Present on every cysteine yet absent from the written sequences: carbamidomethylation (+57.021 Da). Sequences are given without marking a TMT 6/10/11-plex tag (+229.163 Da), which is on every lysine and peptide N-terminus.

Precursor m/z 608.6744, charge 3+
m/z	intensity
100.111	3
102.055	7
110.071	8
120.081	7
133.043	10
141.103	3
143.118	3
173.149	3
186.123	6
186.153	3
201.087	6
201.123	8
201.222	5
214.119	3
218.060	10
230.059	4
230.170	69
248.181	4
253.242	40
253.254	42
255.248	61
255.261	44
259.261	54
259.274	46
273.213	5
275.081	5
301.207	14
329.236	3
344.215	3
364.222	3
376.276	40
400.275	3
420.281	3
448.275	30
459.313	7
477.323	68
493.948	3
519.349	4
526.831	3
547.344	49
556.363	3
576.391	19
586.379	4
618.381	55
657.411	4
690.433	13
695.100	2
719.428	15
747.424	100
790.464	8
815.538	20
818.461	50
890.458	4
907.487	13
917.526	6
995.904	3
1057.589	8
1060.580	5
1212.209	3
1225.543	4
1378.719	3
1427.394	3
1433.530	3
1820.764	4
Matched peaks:
y1: 376.276
y2: 477.323
y3: 576.391
y4: 690.433
y6: 907.487
b1: 301.207
b2: 448.275
b3: 547.344
b4: 618.381
b5: 747.424
b6: 818.461
b7: 917.526
y2-H2O: 459.313
y6-NH3: 890.458
a1: 273.213
a2: 420.281
a3: 519.349
a5: 719.428
a6: 790.464
int(NV-CO): 186.123
int(AE): 201.087
int(VT): 201.123
int(NV): 214.119
int(GC): 218.060
int(CN): 275.081
imm(E): 102.055
imm(F): 120.081
imm(C(cam)): 133.043
cleaved tag: 230.170
Candidate: AFVAEAVGCNVTK (99%)
Cleavages seen: 11 of 12; Organism: Mytilus galloprovincialis; Neutral mass: 1823.001 Da; Residues the ladder does not order: G8-C9

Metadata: The sample material stems from Mytilus galloprovincialis. Recorded for this sample: material: oocytes; multiplexed conditions: seawater control, DMSO 1.5 M, ethylene glycol 1.5 M, each cryoprotectant with flash freezing or monitored slow freezing; fraction: 6. The protease used was trypsin. Instrument = LTQ Orbitrap Elite.